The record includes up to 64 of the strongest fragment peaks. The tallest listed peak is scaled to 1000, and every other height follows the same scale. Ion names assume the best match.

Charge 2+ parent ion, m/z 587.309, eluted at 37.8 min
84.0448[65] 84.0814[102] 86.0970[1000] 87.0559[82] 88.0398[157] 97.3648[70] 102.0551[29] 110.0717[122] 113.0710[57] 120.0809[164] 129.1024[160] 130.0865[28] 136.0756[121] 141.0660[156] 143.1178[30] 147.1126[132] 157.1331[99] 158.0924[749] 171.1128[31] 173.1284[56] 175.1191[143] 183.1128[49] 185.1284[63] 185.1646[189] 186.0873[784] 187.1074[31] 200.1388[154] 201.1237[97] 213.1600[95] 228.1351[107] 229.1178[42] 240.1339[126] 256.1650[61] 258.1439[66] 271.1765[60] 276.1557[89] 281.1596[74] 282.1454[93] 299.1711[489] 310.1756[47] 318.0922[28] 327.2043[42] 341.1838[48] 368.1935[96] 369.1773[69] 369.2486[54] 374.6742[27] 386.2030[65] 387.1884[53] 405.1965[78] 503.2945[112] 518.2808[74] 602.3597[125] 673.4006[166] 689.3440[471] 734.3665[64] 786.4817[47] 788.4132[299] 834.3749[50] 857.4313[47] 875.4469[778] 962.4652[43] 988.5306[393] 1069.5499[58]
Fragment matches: 147.11 = y1 +K | 276.16 = y2 +E | 405.20 = y3 +E | 518.28 = y4 +L | 689.34 = y6 +GN | 788.41 = y7 +V | 875.45 = y8 +S | 988.53 = y9 +L | 186.09 = b2 +NA | 299.17 = b3 +L | 386.20 = b4 +S | 129.10 = y1-H2O | 130.09 = y1-NH3 | 258.14 = y2-H2O | 387.19 = y3-H2O | 857.43 = y8-H2O | 281.16 = b3-H2O | 282.15 = b3-NH3 | 368.19 = b4-H2O | 369.18 = b4-NH3 | 87.06 = a1 | 158.09 = a2 | 271.18 = a3 | 157.13 = int. AL-CO | 173.13 = int. LS-CO | 183.11 = int. LS-H2O | 185.13 = int. AL | 187.11 = int. SV | 200.14 = int. NL-CO | 201.12 = int. LS | 228.14 = int. NL | 84.04 = E-H2O immonium | 84.08 = K-NH3 immonium | 86.10 = L/I immonium | 102.06 = E immonium
Proposed sequence: NALSVGNLEEK (confidence 99%)
Modifications: none
Elemental formula: C49H84N14O19
Theoretical neutral mass: 1172.6037 Da
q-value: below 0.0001
Protein: 3-methylmercaptopropionyl-CoA dehydrogenase (Pden_2868, A1B608)
Protein positions: 245-255
Residues whose order the peaks leave open: N1-A2, G6-N7
Another precursor seems to contribute: ASDDLAVGGTLR [z=2] - 175.12 = y1 | 503.29 = y5 | 602.36 = y6 | 673.40 = y7 | 786.48 = y8

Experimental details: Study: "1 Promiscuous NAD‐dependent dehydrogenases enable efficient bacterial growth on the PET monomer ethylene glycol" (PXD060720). Organism: Paracoccus denitrificans SD1. Experimental condition: material: cells. Peptides were generated by digestion with trypsin. Peptides were fragmented with HCD and the spectra were recorded on Orbitrap Exploris 480.